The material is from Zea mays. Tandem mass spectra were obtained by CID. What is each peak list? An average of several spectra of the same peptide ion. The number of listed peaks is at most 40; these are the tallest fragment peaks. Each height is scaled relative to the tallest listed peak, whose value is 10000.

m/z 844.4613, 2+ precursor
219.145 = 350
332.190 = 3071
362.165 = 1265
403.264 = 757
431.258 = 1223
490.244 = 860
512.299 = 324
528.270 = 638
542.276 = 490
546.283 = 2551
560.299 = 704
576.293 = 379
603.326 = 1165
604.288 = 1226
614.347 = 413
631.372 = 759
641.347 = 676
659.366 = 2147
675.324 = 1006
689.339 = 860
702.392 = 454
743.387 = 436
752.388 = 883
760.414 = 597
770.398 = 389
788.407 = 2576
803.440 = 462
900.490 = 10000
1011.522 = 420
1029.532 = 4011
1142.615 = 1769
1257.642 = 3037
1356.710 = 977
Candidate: ALFVDLEPTVIDEVK (0.99)
Molecular formula: C78H126N16O25; Calculated mass: 1686.9080 Da; Bonds covered: 10 of 14
Fragment matches:
490.244,y4
603.326,y5
702.392,y6
803.440,y7
900.490,y8
1029.532,y9
1142.615,y10
1257.642,y11
1356.710,y12
752.388,y13++
332.190,b3
431.258,b4
546.283,b5
659.366,b6
788.407,b7
1011.522,y9-H2O
743.387,y13-H2O++
528.270,b5-H2O
770.398,b7-H2O
403.264,a4
631.372,a6
760.414,a7
362.165,internal-FVD